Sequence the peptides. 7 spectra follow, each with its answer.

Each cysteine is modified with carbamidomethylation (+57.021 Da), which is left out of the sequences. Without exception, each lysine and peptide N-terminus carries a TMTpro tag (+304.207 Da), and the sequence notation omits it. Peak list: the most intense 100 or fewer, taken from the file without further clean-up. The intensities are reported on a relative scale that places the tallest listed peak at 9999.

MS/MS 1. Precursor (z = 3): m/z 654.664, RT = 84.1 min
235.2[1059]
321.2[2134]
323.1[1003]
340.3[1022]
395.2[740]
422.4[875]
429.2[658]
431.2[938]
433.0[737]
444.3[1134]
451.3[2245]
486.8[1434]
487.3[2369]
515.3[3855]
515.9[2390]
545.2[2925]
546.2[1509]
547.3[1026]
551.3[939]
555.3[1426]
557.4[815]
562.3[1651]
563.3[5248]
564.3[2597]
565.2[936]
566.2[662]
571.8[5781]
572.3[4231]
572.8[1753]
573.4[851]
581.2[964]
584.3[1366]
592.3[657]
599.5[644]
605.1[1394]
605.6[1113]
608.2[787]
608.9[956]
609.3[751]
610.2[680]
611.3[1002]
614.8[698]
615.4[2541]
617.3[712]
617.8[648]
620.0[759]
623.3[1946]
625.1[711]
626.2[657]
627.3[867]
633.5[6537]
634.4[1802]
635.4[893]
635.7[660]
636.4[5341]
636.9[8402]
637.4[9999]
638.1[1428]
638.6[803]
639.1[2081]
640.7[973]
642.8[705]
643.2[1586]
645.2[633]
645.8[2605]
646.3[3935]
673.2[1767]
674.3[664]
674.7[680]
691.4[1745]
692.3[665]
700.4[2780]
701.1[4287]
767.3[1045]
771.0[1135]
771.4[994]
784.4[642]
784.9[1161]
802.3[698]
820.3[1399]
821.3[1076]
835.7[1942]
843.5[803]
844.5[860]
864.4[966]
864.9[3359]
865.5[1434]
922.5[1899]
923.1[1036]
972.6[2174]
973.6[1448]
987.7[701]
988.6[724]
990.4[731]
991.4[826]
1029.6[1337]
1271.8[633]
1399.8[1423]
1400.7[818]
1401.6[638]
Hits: {"SQLPLEGLEQPACDT": "confident"}
Chemical formula: C77[13C]7H137N19[15N]2O30S | Theoretical neutral mass: 1960.9736 Da | Cleavages seen: 9 of 14 | Species: Homo sapiens
Labelled peaks:
633.5,b3
571.8,b8(2+)
636.4,b9(2+)
563.3,y5
515.3,b7(2+)
864.9,b13(2+)
545.2,y5-H2O
700.4,b10(2+)
564.3,y5 M+1
615.4,b3-H2O
972.6,b6
634.4,b3 M+1
691.4,y6
973.6,b6 M+1
1399.8,b10
820.3,y7
1029.6,b7
235.2,y2
1400.7,b10 M+1
843.5,b5
395.2,y3
990.4,y9
802.3,y7-H2O
692.3,y6 M+1
784.4,b12(2+)
1271.8,b9

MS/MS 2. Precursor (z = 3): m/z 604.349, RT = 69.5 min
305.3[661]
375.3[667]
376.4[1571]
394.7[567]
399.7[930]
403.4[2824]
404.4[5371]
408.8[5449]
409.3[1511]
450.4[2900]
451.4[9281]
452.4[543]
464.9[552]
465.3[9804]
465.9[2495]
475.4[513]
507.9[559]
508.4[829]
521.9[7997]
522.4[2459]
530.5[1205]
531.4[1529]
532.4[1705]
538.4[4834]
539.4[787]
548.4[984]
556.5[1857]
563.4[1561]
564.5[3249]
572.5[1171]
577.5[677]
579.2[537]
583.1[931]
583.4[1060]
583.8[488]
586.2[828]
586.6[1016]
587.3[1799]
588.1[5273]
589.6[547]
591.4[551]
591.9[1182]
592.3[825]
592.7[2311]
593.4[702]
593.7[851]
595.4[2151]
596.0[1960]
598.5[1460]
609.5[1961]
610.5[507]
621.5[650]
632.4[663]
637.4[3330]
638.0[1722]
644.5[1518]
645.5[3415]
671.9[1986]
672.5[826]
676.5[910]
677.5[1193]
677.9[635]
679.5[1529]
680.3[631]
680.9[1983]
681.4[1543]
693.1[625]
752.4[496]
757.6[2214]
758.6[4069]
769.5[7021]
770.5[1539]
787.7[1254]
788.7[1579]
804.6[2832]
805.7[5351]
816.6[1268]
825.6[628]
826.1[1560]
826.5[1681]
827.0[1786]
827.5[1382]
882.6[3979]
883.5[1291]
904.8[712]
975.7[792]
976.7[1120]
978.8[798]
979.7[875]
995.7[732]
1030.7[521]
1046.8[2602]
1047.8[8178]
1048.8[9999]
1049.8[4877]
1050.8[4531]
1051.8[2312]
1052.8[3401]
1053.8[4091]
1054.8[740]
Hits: {"SSVTHLLCASK": "confident"}
Chemical formula: C66[13C]14H137N17[15N]4O23S | Theoretical neutral mass: 1810.0268 Da | Cleavages seen: 7 of 10 | Species: Homo sapiens
Labelled peaks:
465.3,b6(2+)
451.4,y1
521.9,b7(2+)
769.5,y4
408.8,b5(2+)
538.4,y2
882.6,y5
637.4,b9(2+)
680.9,b10(2+)
609.5,y3
770.5,y4 M+1
679.5,b4
883.5,y5 M+1
816.6,b5
539.4,y2 M+1
995.7,y6
305.3,y3(2+)
680.3,b4 M+1
591.4,y3-H2O
452.4,y1 M+1
610.5,y3 M+1
752.4,y4-NH3

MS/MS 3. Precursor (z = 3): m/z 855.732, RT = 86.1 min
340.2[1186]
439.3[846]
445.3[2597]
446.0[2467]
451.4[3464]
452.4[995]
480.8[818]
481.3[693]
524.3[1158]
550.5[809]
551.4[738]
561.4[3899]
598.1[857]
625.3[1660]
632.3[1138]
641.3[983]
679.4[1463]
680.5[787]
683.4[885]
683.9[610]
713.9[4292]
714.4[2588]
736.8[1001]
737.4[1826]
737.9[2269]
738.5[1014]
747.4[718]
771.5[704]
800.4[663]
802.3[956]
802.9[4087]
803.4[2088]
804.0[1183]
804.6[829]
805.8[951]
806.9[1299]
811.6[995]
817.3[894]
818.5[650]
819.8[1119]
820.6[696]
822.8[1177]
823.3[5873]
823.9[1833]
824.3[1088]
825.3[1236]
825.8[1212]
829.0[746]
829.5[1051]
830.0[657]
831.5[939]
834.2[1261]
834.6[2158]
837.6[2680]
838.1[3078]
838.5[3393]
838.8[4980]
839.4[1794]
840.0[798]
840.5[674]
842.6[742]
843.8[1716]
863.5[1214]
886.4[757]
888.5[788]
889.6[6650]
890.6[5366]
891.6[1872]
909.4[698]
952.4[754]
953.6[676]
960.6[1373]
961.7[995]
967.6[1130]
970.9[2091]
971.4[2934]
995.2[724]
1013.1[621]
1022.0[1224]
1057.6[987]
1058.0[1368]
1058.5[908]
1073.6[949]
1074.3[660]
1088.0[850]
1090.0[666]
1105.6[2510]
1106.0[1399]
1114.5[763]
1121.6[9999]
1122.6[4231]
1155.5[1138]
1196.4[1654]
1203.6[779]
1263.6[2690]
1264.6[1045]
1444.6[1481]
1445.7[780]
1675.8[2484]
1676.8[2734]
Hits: {"LGDCISEDSYPDGNITWYR": "fairly confident"}
Chemical formula: C106[13C]7H166N26[15N]2O38S | Theoretical neutral mass: 2564.1814 Da | Cleavages seen: 10 of 18 | Species: Homo sapiens
Labelled peaks:
1121.6,y9
713.9,b10-H2O(2+)
1122.6,y9 M+1
561.4,y9(2+)
971.4,b15(2+)
1105.6,b17-H2O(2+)
625.3,y4
1196.4,b18(2+)
1444.6,b10
863.5,b5
524.3,y3
632.3,b9-H2O(2+)
819.8,b12-H2O(2+)
641.3,b9(2+)
1445.7,b10 M+1
1114.5,b17(2+)
829.0,b12(2+)
771.5,b11(2+)
909.4,y7
1074.3,y18(2+)

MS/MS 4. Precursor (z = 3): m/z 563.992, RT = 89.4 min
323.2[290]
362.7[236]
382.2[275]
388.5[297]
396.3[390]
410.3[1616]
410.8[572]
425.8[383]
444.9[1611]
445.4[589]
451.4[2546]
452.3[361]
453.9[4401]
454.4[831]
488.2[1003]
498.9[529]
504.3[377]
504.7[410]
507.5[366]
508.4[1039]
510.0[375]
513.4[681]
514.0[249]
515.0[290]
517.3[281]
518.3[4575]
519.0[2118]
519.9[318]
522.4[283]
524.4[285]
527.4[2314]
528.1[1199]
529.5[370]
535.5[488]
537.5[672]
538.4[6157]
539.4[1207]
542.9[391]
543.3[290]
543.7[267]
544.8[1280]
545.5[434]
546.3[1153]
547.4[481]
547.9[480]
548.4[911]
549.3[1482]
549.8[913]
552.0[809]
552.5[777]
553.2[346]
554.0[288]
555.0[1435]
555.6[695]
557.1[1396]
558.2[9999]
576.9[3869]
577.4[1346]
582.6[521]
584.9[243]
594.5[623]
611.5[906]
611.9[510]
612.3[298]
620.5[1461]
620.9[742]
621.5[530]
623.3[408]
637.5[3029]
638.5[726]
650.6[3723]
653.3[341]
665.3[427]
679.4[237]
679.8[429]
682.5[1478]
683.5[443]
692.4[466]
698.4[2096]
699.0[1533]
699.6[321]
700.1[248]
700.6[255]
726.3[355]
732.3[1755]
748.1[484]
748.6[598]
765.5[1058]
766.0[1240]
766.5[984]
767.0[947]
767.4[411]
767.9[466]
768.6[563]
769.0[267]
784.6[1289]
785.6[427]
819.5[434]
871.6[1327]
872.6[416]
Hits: {"VMFHSFVSK": "confident"}
Chemical formula: C67[13C]14H126N14[15N]4O18S | Theoretical neutral mass: 1688.9569 Da | Cleavages seen: 7 of 8 | Species: Homo sapiens
Labelled peaks:
558.2,p-H2O(3+)
538.4,y2
453.9,b5(2+)
576.9,b7(2+)
637.5,y3
451.4,y1
527.4,b6(2+)
410.3,b4(2+)
444.9,b5-H2O(2+)
682.5,b3
620.5,b8(2+) or y3-NH3
871.6,y5
784.6,y4
539.4,y2 M+1
611.5,b8-H2O(2+)
638.5,y3 M+1
535.5,b2
683.5,b3 M+1
819.5,b4
785.6,y4 M+1
872.6,y5 M+1
452.3,y1 M+1

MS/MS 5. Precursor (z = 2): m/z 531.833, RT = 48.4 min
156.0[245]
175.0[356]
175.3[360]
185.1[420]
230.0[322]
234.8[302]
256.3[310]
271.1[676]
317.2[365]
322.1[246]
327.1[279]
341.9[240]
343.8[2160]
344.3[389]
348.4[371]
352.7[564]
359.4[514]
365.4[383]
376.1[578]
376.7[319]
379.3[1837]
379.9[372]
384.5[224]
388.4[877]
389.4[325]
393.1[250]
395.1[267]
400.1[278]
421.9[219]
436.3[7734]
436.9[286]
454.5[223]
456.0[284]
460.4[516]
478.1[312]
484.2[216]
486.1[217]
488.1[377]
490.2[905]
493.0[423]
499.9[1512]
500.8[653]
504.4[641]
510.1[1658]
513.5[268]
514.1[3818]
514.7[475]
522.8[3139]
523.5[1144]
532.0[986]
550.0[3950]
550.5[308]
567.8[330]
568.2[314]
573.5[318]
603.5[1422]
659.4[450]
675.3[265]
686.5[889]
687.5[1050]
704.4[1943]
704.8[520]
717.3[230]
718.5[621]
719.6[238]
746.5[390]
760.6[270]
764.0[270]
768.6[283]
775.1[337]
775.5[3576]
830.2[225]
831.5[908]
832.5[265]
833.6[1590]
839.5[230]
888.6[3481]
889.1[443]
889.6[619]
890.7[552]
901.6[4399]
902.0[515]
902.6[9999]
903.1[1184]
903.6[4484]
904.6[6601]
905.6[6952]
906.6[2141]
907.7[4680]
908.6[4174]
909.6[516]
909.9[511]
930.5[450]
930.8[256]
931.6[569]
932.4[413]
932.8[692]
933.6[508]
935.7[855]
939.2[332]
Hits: {"ANITAIR": "fairly confident"}
Chemical formula: C40[13C]7H84N12[15N]2O13 | Theoretical neutral mass: 1061.6518 Da | Cleavages seen: 6 of 6
Labelled peaks:
775.5,b5
888.6,b6
522.8,p-H2O(2+)
704.4,b4
603.5,b3
687.5,y6
490.2,b2
686.5,b4-H2O
460.4,y4
359.4,y3
175.3,y1
573.5,y5

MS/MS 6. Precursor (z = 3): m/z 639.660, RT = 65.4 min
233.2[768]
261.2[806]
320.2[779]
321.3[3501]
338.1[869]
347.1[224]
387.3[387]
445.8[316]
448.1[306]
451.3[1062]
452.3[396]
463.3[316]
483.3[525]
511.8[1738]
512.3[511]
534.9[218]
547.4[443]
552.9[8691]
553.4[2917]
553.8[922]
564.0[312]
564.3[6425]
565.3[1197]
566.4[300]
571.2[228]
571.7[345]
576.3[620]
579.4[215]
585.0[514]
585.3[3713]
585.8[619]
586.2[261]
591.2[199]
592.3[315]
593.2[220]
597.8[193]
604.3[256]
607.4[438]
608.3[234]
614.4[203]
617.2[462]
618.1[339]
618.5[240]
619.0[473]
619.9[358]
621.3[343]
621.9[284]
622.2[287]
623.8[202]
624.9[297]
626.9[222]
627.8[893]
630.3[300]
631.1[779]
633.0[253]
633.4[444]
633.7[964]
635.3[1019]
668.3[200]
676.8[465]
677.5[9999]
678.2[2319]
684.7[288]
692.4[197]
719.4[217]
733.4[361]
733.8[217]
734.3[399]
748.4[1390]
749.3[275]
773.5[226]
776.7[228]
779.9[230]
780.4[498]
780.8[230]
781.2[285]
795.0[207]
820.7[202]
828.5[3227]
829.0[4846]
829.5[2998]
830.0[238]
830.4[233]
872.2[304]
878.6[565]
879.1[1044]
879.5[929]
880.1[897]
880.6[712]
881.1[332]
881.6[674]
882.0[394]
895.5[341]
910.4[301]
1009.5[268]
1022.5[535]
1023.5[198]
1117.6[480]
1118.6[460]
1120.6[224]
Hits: {"SATAGSEGGFLAPEYR": "confident"}
Chemical formula: C78[13C]7H130N20[15N]2O28 | Theoretical neutral mass: 1915.9600 Da | Cleavages seen: 7 of 15 | Species: Homo sapiens
Labelled peaks:
677.5,y13(2+) or b12(2+)
564.3,b3 or y4
585.3,b10(2+)
511.8,b9(2+)
748.4,y6
635.3,y5
633.7,p-H2O(3+)
338.1,y2
1022.5,b9
895.5,y7
463.3,b2
749.3,y6 M+1
1009.5,y9
1023.5,b9 M+1
692.4,b5

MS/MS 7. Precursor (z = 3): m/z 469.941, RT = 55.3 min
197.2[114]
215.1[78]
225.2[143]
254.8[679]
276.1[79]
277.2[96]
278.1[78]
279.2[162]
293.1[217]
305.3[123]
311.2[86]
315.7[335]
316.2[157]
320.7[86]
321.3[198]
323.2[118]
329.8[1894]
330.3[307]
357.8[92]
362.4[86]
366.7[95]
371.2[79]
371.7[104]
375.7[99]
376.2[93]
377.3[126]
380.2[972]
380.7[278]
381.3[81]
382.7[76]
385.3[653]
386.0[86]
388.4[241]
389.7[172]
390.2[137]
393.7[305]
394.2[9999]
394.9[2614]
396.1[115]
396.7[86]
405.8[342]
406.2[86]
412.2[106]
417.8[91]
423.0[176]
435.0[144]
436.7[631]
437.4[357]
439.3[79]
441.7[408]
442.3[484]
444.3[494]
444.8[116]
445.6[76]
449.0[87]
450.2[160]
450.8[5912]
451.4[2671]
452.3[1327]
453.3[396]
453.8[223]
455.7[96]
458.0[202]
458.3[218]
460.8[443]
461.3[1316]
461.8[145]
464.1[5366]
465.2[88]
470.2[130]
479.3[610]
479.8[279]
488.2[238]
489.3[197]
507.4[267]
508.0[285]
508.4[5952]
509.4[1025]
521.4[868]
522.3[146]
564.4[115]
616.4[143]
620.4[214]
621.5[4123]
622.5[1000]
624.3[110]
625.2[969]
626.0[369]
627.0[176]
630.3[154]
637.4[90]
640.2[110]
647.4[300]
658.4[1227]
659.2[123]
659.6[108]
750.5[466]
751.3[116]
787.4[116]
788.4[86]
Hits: {"TDHELGK": "confident"}
Chemical formula: C49[13C]14H104N12[15N]4O19 | Theoretical neutral mass: 1406.8015 Da | Cleavages seen: 5 of 6 | Species: Homo sapiens
Labelled peaks:
394.2,b4(2+)
508.4,y2
450.8,b5(2+)
464.1,p-H2O(3+)
621.5,y3
451.4,y1
329.8,b3(2+)
658.4,b3
509.4,y2 M+1
622.5,y3 M+1
521.4,b2
254.8,y2(2+)
479.3,b6(2+)
444.3,y5(2+)
750.5,y4
522.3,b2 M+1
659.2,b3 M+1
751.3,y4 M+1

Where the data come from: The sample was sourced from Homo sapiens. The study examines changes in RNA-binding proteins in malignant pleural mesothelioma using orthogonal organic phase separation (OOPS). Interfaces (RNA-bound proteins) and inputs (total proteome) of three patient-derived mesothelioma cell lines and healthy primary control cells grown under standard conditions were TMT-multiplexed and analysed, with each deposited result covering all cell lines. The sample: material: cultured cells; extract: OOPS interface (RNA-bound proteins); mixed conditions: mesothelioma patient-derived cell lines 7T, 8T, 13T and healthy primary control cells. The digest was prepared with trypsin. Mass spectrometer: Orbitrap Fusion Lumos. Fragmentation method: CID. The fragment scans are low resolution (about ±0.5 m/z).